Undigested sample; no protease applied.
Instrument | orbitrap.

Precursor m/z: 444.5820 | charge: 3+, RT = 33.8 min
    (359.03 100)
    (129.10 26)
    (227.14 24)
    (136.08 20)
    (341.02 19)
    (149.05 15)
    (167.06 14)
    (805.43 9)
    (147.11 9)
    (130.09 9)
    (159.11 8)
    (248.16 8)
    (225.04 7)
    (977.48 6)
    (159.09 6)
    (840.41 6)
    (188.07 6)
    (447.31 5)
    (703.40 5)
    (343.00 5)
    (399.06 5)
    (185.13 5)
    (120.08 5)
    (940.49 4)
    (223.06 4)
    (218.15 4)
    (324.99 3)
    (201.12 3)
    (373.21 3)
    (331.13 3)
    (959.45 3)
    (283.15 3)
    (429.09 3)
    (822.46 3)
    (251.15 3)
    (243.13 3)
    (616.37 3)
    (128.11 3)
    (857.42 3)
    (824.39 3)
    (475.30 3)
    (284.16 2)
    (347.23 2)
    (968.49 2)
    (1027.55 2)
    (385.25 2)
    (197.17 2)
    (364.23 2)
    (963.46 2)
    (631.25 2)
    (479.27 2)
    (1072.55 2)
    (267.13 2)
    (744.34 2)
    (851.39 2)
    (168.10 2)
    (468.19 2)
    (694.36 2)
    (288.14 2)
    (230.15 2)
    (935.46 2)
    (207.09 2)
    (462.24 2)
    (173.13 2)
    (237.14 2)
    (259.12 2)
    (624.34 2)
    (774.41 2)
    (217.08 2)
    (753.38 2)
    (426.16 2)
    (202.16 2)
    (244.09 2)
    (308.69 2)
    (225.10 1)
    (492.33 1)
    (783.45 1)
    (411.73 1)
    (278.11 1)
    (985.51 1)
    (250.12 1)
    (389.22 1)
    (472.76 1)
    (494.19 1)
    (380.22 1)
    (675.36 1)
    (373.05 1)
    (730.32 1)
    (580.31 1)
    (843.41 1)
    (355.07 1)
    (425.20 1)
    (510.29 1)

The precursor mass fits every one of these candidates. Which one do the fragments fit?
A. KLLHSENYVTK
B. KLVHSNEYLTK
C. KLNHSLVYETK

Answer: A
Matched b and y fragment ions: 12 for A, 2 for B and 3 for C.

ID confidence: 0.99
Matched peaks: 129.10 y1-18 | 130.09 y1-17 | 136.08 imm. Y | 147.11 y1 | 230.15 y2-18 | 248.16 y2 | 331.13 int. SEN | 347.23 y3 | 364.23 int. LLH | 411.73 b7^2 | 468.19 int. HSEN | 475.30 b4-17 | 492.33 b4 | 494.19 int. SENY | 510.29 y4 | 624.34 y5 | 753.38 y6 | 805.43 b7-17 | 822.46 b7 | 840.41 y7 | 959.45 y8-18 | 968.49 b8-17 | 977.48 y8 | 985.51 b8 | 1072.55 y9-18